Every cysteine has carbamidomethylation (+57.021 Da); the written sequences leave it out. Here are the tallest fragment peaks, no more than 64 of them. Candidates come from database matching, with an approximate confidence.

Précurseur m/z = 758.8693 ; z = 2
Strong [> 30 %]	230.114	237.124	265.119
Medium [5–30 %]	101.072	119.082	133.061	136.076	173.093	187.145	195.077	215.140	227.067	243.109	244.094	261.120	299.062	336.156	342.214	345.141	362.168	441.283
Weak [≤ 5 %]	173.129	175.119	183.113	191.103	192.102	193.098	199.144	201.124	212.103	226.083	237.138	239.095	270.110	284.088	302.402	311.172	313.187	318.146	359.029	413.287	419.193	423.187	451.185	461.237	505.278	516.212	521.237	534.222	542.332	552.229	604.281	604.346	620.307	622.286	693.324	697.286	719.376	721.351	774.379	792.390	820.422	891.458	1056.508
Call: TYATDYK[GG]VVTQN (0.99)
Molecular formula: C66H101N17O24
Calculated monoisotopic mass: 1515.7205 Da
Error: +2.3 ppm
Cleavages seen: 7 of 11
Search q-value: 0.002
Organism: Homo sapiens
Termini: one end was not made by the enzyme
Residues the ladder does not order: T1-Y2, T4-D5, Y6-V8
Explained peaks: 237.124 a2, 265.119 b2, 230.114 int(TQ), 243.109 y2-H2O, 244.094 y2-NH3, 136.076 imm. Y, 336.156 b3, 362.168 y3, 101.072 imm. Q, 133.061 y1, 261.120 y2, 441.283 int(K[GG]VV), 345.141 y3-NH3, 342.214 int(K[GG]V), 173.093 int(AT), 212.103 int(TQ-H2O), 199.144 int(VV), 505.278 int(YK[GG]V), 521.237 int(DYK[GG]), 451.185 int(YATD), 604.346 int(YK[GG]VV), 620.307 int(DYK[GG]V), 183.113 int(VT-H2O), 534.222 b5-H2O, 622.286 int(TDYK[GG]), 697.286 b6-H2O, 318.146 b3-H2O, 542.332 int(K[GG]VVT), 1056.508 b8, 419.193 b4-H2O, 461.237 y4, 201.124 int(VT), 552.229 b5, 173.129 int(VT-CO)

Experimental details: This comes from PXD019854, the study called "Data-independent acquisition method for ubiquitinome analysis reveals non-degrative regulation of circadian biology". Sample: Homo sapiens. Sample details: strain: U2OS; material: cells; treatment: MG132 (proteasome inhibitor); dose: 10 µM; time: 4 h; medium: DMEM with 10% fetal bovine serum; extract: diGly (K-ε-GG) antibody enrichment; fraction: pool P2. The digestion used trypsin. Instrument and fragmentation method: Q Exactive, HCD.